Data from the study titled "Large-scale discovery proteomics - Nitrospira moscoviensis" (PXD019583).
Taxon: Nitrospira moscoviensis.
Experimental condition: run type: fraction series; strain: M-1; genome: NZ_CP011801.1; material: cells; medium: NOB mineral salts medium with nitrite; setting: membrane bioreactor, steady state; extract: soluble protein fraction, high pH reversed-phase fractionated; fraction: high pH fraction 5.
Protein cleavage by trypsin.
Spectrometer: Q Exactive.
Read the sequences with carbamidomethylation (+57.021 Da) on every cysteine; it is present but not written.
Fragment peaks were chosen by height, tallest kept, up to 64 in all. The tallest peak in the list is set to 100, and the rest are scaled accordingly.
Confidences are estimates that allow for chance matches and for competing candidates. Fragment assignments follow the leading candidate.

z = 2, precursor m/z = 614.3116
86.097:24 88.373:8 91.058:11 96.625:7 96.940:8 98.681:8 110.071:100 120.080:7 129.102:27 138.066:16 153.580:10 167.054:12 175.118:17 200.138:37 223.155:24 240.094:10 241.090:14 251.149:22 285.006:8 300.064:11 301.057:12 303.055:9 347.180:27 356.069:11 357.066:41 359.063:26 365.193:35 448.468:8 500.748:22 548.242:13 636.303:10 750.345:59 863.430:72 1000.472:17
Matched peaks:
175.118,y1
636.303,y5
750.345,y6
863.430,y7
500.748,y8 2+
365.193,b3
548.242,y4-NH3
347.180,b3-H2O
200.138,a2
223.155,internal LH-CO
251.149,internal LH
86.097,imm L/I
110.071,imm H
Rank 1: NLHINAW[+31.9898]ATR
Probability: 0.85
Runners-up: anything else - 0.15
Modifications: dioxidation on W7 | Calculated monoisotopic mass: 1226.6156 Da | Precursor error: -5.7 ppm | Cleavages seen: 5 of 9 | From protein: Alginate export domain-containing protein (NITMOv2_4425, A0A0K2GIM6)